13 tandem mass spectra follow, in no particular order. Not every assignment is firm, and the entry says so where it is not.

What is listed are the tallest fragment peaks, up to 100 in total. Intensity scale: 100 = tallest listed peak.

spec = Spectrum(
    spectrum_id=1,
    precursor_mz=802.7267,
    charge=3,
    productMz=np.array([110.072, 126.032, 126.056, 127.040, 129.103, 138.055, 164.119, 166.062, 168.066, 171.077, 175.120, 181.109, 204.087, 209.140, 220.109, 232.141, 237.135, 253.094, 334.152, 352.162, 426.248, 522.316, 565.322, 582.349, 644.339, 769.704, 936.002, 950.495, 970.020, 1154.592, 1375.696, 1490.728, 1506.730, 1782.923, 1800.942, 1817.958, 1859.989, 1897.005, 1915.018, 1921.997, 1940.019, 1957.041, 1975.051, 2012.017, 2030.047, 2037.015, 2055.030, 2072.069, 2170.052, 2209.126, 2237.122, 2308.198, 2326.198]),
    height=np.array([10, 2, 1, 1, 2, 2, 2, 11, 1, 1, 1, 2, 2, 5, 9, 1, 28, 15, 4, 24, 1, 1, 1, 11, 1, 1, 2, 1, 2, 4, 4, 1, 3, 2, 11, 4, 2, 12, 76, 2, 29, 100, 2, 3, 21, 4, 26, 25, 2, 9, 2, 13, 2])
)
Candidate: VHDPTTTSRPVSGPPQS(ph)PPRGR, tentative, 55%; or VHDPTTTSRPVS(ph)GPPQSPPRGR, doubtful, 10%; or VHDPTTTS(ph)RPVSGPPQSPPRGR, doubtful, 10%; or VHDPT(ph)TTSRPVSGPPQSPPRGR, doubtful, 5%
Localization is not certain.
Fragment annotation (best match):
- 175.120: y1
- 232.141: y2
- 582.349: y5
- 2055.030: y19
- 2170.052: y20
- 769.704: y21^3
- 237.135: b2
- 352.162: b3
- 565.322: y5-NH3
- 1859.989: y18-H3PO4
- 1957.041: y19-H3PO4
- 2037.015: y19-H2O
- 2072.069: y20-H3PO4
- 2209.126: y21-H3PO4
- 334.152: b3-H2O
- 209.140: a2
- 253.094: internal-HD
- 644.339: internal-PTTTSR
- 110.072: immonium H

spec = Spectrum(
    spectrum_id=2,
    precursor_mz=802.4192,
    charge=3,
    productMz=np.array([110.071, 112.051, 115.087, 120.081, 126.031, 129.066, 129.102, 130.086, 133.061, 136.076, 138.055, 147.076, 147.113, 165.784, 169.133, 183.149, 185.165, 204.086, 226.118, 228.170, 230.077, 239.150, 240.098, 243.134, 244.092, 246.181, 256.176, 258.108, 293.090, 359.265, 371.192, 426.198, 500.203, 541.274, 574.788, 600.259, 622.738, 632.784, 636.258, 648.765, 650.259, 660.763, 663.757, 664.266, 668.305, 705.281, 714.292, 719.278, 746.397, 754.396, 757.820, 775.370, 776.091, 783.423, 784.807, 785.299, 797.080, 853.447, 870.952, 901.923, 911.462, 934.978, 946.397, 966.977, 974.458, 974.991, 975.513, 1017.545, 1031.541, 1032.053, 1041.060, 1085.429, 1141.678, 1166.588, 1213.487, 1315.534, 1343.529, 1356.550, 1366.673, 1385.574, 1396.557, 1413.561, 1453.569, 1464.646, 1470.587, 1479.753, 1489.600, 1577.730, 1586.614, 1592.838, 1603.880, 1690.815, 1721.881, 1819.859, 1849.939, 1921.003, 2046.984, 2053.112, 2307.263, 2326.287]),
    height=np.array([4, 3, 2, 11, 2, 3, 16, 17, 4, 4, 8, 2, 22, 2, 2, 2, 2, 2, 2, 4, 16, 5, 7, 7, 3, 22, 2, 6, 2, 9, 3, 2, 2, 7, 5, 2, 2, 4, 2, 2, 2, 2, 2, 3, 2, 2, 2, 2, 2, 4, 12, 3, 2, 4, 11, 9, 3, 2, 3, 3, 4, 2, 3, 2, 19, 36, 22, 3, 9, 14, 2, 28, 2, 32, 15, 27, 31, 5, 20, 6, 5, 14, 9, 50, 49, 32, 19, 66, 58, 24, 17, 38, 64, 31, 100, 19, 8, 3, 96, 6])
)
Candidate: VRS(ph)ESGRPLSDAEILEQVIVK, tentative, 50%; or VRSES(ph)GRPLSDAEILEQVIVK, tentative, 45%; or VRSESGRPLS(ph)DAEILEQVIVK, doubtful, 5%
Localization is not certain.
Fragment annotation (best match):
- 147.113: y1
- 246.181: y2
- 359.265: y3
- 1141.678: y10
- 256.176: b2
- 632.784: b11^2
- 668.305: b12^2
- 1464.646: b13
- 1577.730: b14
- 1690.815: b15
- 1819.859: b16
- 974.458: b17^2
- 2046.984: b18
- 129.102: y1-H2O
- 130.086: y1-NH3
- 228.170: y2-H2O
- 239.150: b2-NH3
- 120.081: b2-NH3^2
- 541.274: b5-H3PO4
- 754.396: b7-H3PO4
- 1166.588: b11-H3PO4
- 1366.673: b13-H3PO4
- 1479.753: b14-H3PO4
- 1592.838: b15-H3PO4
- 1721.881: b16-H3PO4
- 901.923: b16-NH3^2
- 1849.939: b17-H3PO4
- 1031.541: b19-H3PO4^2
- 240.098: internal-EQ-H2O
- 243.134: internal-EI
- 258.108: internal-EQ
- 371.192: internal-LEQ

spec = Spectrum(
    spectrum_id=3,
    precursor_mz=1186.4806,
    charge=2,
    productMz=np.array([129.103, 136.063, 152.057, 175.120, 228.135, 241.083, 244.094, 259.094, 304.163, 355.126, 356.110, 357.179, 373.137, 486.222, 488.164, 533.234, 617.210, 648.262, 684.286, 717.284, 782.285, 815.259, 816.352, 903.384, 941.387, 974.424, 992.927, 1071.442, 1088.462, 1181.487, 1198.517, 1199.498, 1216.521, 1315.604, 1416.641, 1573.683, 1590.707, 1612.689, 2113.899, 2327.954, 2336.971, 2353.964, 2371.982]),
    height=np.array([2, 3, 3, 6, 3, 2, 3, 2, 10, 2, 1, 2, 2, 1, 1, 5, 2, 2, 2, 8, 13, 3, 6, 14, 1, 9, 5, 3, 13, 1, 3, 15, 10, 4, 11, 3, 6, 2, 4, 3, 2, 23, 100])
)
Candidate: INEEDEQTVQNASVS(ph)DNDER, confident, 99%
Fragment annotation:
- 175.120: y1
- 304.163: y2
- 533.234: y4
- 648.262: y5
- 815.259: y6
- 228.135: b2
- 357.179: b3
- 486.222: b4
- 717.284: y6-H3PO4
- 816.352: y7-H3PO4
- 903.384: y8-H3PO4
- 974.424: y9-H3PO4
- 1088.462: y10-H3PO4
- 1216.521: y11-H3PO4
- 1315.604: y12-H3PO4
- 1416.641: y13-H3PO4
- 941.387: b8-H2O
- 355.126: internal-NEE-H2O
- 373.137: internal-NEE
- 488.164: internal-NEED

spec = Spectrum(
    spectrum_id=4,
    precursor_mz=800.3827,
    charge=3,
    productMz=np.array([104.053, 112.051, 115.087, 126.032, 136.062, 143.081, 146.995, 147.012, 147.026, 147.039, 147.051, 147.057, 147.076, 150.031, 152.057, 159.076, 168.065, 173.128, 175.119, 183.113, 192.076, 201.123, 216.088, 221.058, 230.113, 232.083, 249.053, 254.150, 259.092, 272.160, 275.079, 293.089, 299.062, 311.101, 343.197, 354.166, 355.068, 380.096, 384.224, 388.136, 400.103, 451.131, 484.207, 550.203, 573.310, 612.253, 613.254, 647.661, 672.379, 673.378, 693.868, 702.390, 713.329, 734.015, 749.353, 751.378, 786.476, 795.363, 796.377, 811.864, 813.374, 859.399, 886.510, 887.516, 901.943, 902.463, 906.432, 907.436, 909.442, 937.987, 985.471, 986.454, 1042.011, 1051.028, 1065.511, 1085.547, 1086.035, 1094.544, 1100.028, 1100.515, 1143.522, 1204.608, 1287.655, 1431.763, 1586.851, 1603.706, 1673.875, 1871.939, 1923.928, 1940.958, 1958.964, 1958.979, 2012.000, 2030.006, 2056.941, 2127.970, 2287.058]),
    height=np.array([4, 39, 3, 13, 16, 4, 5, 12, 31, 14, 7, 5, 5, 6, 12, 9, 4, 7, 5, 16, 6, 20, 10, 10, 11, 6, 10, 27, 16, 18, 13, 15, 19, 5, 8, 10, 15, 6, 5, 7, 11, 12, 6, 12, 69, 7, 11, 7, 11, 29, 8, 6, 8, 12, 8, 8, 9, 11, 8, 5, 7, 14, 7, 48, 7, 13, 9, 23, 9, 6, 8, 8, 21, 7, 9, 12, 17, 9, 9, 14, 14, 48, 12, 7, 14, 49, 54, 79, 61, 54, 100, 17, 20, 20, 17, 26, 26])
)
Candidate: ISAASS(ph)ESSLVEDLEKEIQQR, tentative, 55%; or ISAAS(ph)SESSLVEDLEKEIQQR, doubtful, 15%; or ISAASSES(ph)SLVEDLEKEIQQR, doubtful, 15%; or ISAASSESS(ph)LVEDLEKEIQQR, doubtful, 10%
Localization is not certain.
Fragment annotation (best match):
- 175.119: y1
- 1287.655: y10
- 693.868: y11^2
- 1586.851: y13
- 1673.875: y14
- 901.943: y15^2
- 985.471: y16^2
- 2056.941: y17
- 2127.970: y18
- 1100.028: y19^2
- 1143.522: y20^2
- 201.123: b2
- 272.160: b3
- 343.197: b4
- 1871.939: y16-H3PO4
- 1958.964: y17-H3PO4
- 2030.006: y18-H3PO4
- 1051.028: y19-H3PO4^2
- 1094.544: y20-H3PO4^2
- 183.113: b2-H2O
- 254.150: b3-H2O
- 173.128: a2
- 230.113: internal-SAA

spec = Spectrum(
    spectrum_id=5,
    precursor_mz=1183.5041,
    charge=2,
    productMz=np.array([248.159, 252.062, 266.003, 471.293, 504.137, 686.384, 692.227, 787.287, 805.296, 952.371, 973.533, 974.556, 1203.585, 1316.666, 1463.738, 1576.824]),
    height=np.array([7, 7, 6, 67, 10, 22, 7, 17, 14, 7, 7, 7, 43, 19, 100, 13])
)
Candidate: C(cam)NS(ph)C(cam)STIFIDDSTVSQPNLK, leaning, 70%; or C(cam)NSC(cam)S(ph)TIFIDDSTVSQPNLK, doubtful, 20%
Localization is not certain.
Fragment annotation (best match):
- 471.293: y4
- 686.384: y6
- 973.533: y9
- 1203.585: y11
- 1316.666: y12
- 1463.738: y13
- 1576.824: y14
- 504.137: b4-H3PO4
- 805.296: b7-H3PO4
- 952.371: b8-H3PO4

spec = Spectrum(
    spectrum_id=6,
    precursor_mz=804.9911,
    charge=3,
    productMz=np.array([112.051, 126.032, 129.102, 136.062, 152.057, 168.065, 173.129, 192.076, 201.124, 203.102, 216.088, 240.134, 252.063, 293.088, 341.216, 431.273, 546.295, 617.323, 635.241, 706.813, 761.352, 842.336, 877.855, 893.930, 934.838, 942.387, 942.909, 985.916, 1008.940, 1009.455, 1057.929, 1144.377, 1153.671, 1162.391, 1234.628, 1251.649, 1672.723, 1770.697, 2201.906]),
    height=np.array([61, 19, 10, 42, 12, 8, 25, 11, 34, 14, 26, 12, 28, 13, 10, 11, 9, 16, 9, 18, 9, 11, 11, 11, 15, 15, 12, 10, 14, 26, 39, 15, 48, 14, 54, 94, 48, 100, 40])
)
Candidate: LSGSSLSSDDNLS(ph)QNS(ph)DDKQR, tentative, 50%; or LSGSSLSS(ph)DDNLS(ph)QNSDDKQR, doubtful, 25%; or LSGSSLSS(ph)DDNLSQNS(ph)DDKQR, doubtful, 15%
Localization is not certain.
Fragment annotation (best match):
- 431.273: y3
- 546.295: y4
- 934.838: y15^2
- 201.124: b2
- 842.336: y14-H3PO4^2
- 1770.697: y15-H3PO4
- 942.387: y16-H3PO4^2
- 985.916: y17-H3PO4^2
- 1057.929: y19-H3PO4^2
- 2201.906: y20-H3PO4
- 240.134: b3-H2O
- 173.129: a2

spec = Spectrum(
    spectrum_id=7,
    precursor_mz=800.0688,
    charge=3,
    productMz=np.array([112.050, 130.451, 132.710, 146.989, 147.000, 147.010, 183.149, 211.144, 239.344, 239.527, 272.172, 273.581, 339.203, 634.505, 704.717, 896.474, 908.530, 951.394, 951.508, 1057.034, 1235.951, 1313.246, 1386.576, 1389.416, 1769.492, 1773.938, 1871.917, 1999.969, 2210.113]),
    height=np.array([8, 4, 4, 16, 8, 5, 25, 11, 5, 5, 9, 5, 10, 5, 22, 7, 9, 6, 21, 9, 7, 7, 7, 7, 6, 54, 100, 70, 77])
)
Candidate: TSPLGAPGSTFGHS(ph)LPNLQAIPR, leaning, 65%; or TSPLGAPGS(ph)TFGHSLPNLQAIPR, doubtful, 15%; or TSPLGAPGST(ph)FGHSLPNLQAIPR, doubtful, 10%
Localization is not certain.
Fragment annotation (best match):
- 272.172: y2
- 908.530: y8
- 1871.917: y17
- 1999.969: y19
- 1057.034: y20^2
- 2210.113: y21
- 1773.938: y17-H3PO4
- 951.508: y19-H3PO4^2
- 183.149: internal-PL-CO
- 211.144: internal-PL
- 339.203: internal-PLGA

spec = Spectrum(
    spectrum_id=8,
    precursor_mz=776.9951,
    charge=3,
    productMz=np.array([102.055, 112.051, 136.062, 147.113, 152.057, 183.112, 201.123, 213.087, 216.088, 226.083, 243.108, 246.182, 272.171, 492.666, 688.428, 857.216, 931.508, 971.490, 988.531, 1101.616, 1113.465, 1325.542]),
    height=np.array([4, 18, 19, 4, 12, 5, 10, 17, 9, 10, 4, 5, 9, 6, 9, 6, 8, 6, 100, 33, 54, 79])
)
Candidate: ENDS(ph)DTDENQLGNESIELVK, leaning, 65%; or ENDSDT(ph)DENQLGNESIELVK, doubtful, 25%
Localization is not certain.
Fragment annotation (best match):
- 147.113: y1
- 246.182: y2
- 688.428: y6
- 931.508: y8
- 988.531: y9
- 1101.616: y10
- 857.216: b7
- 226.083: b2-H2O
- 102.055: a1
- 183.112: internal-SI-H2O
- 201.123: internal-SI
- 243.108: internal-NQ

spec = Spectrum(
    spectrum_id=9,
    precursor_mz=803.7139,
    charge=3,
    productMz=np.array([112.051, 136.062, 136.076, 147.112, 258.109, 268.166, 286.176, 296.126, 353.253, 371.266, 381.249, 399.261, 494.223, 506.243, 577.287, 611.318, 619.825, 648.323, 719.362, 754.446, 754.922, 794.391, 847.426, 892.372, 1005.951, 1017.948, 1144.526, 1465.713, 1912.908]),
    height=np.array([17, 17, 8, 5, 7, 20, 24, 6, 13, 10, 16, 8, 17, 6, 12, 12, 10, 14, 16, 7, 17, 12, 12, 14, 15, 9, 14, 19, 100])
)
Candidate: LATIPTGGGAVAASGGS(ph)GGGAAAAEETK, leaning, 75%; or LATIPTGGGAVAAS(ph)GGSGGGAAAAEETK, doubtful, 10%
Localization is not certain.
Fragment annotation (best match):
- 147.112: y1
- 506.243: y4
- 577.287: y5
- 648.323: y6
- 719.362: y7
- 847.426: y9
- 1005.951: y24^2
- 286.176: b3
- 399.261: b4
- 1144.526: y14-H3PO4
- 1912.908: y24-H3PO4
- 268.166: b3-H2O
- 381.249: b4-H2O
- 371.266: a4

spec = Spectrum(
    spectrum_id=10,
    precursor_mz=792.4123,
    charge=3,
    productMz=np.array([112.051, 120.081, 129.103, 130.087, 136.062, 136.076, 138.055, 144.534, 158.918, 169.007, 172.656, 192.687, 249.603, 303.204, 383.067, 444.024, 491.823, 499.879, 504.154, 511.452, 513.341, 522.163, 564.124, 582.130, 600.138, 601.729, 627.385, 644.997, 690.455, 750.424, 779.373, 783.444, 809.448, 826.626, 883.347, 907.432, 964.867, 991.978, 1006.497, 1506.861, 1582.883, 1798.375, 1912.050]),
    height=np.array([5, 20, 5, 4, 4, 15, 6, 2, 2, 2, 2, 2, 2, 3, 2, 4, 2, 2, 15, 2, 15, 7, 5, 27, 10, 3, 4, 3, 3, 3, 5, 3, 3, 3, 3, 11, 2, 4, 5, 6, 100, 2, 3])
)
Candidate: KIS(ph)ADLAQVLADNETVNPLGVK, fairly confident, 90%
Fragment annotation:
- 303.204: y3
- 513.341: y5
- 627.385: y6
- 779.373: b7
- 907.432: b8
- 1006.497: b9
- 129.103: y1-H2O
- 130.087: y1-NH3
- 809.448: b8-H3PO4

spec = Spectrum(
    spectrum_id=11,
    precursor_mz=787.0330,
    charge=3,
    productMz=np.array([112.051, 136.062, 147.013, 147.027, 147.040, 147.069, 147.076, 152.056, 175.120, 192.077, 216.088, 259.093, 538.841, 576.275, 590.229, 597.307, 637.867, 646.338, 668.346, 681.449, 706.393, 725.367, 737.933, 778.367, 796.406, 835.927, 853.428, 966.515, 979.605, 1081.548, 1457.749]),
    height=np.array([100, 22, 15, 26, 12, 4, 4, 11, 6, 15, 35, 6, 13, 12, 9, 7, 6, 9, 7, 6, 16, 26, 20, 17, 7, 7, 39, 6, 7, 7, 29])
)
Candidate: QLGS(ph)PQLPS(ph)PLDIGAGAGEVHR, fairly confident, 90%
Fragment annotation:
- 175.120: y1
- 597.307: y5
- 668.346: y6
- 725.367: y7
- 796.406: y8
- 853.428: y9
- 966.515: y10
- 1081.548: y11
- 646.338: y13^2
- 778.367: y15^2
- 1457.749: y15-H3PO4
- 706.393: b7-H3PO4

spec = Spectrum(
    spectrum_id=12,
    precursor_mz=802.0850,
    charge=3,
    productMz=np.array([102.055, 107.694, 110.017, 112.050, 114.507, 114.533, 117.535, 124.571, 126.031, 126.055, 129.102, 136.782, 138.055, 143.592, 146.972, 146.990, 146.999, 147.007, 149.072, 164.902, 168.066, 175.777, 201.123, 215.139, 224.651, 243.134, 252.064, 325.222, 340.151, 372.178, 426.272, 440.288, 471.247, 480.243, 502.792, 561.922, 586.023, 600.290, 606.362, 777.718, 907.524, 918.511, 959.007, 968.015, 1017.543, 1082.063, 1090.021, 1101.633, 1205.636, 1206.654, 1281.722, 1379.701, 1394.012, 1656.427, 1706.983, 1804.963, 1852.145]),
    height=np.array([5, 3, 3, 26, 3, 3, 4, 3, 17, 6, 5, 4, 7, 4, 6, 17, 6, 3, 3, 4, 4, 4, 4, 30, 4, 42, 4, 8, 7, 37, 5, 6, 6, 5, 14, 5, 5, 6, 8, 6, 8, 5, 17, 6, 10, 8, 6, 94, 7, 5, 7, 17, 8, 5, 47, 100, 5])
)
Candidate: LEEVEPVKTPT(ph)PPPPSVSPPVK, leaning, 75%; or LEEVEPVKT(ph)PTPPPPSVSPPVK, doubtful, 15%
Localization is not certain.
Fragment annotation (best match):
- 440.288: y4
- 907.524: y9
- 502.792: y10^2
- 1101.633: y11
- 1379.701: y13
- 1804.963: y17
- 243.134: b2
- 372.178: b3
- 471.247: b4
- 600.290: b5
- 129.102: y1-H2O
- 325.222: y3-H2O
- 1281.722: y13-H3PO4
- 1706.983: y17-H3PO4
- 918.511: y18-H3PO4^2
- 1205.636: b11-H3PO4
- 215.139: a2
- 426.272: internal-PVKT
- 102.055: immonium E

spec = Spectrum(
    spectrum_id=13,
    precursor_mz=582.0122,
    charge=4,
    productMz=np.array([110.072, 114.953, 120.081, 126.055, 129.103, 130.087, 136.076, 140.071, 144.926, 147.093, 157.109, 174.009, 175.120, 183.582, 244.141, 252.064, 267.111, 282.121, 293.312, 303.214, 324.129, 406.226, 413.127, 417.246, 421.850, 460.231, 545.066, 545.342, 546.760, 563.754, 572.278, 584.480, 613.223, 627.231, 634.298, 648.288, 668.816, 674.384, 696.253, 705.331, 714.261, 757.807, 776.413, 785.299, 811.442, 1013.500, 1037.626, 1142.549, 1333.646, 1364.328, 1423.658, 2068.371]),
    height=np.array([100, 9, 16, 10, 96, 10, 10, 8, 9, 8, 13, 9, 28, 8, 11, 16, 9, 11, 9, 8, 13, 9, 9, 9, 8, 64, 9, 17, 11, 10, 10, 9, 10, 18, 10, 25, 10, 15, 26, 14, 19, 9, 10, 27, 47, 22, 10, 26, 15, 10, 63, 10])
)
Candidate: RSS(ph)FSSAVSGHESDHELERK, fairly confident, 90%; or RS(ph)SFSSAVSGHESDHELERK, doubtful, 5%
Localization is not certain.
Fragment annotation (best match):
- 303.214: y2
- 545.342: y4
- 674.384: y5
- 811.442: y6
- 406.226: y6^2
- 1013.500: y8
- 1142.549: y9
- 668.816: y11^2
- 1423.658: y12
- 244.141: b2
- 757.807: b14^2
- 129.103: y1-H2O
- 130.087: y1-NH3
- 460.231: b4-H3PO4
- 627.231: b5-H2O
- 634.298: b6-H3PO4
- 714.261: b6-H2O
- 705.331: b7-H3PO4
- 785.299: b7-H2O
- 267.111: internal-HE
- 282.121: internal-SGH
- 324.129: internal-GHE
- 110.072: immonium H
- 120.081: immonium F

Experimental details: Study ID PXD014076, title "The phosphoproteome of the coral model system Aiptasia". Sample: Exaiptasia diaphana. Phosphoproteomics of the sea anemone Aiptasia comparing aposymbiotic (symbiont-free) and symbiotic anemones. enzyme=trypsin. The software merged each recognised isotope cluster into one peak at charge 1.